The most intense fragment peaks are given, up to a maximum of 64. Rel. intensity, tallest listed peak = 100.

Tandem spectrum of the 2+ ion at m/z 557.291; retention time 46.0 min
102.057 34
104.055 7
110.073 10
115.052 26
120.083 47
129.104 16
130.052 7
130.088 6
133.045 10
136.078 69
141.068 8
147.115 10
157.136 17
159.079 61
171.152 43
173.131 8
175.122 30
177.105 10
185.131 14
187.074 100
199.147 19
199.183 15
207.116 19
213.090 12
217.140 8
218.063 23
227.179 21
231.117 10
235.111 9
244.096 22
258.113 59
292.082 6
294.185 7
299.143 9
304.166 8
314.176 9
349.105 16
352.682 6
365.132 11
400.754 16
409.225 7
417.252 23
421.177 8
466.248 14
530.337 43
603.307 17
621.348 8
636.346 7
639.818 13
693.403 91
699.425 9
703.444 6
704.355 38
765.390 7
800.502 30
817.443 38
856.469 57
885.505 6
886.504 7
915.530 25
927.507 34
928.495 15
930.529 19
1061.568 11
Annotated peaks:
187.074: b2
693.403: y5
136.078: imm. Y
159.079: a2
258.113: b3
856.469: y6
530.337: y4
102.057: imm. E
927.507: y7
175.122: y1
417.252: y3
227.179: int. II
207.116: int. AY-CO
199.183: int. II-CO
235.111: int. AY
421.177: b4
304.166: y2
Peptide call: DAAYYIIER [near certain]
PTMs: none | Formula: C51H76N12O16 | Theoretical neutral mass: 1112.5502 Da | Matched intensity: 50% | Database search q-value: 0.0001 | Species: Brochothrix thermosphacta | Residues the ladder does not order: D1-A2
Probably co-isolated: VVDPSGVISIK (2+), giving y1 147.115, b2 199.147, b3 314.176, y7 703.444, y8 800.502, y9 915.530

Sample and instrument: Sample conditions: material: bacterial cells; medium: meat simulation medium; time: exponential growth phase. The digestion used trypsin. These are HCD spectra acquired on Q Exactive HF-X.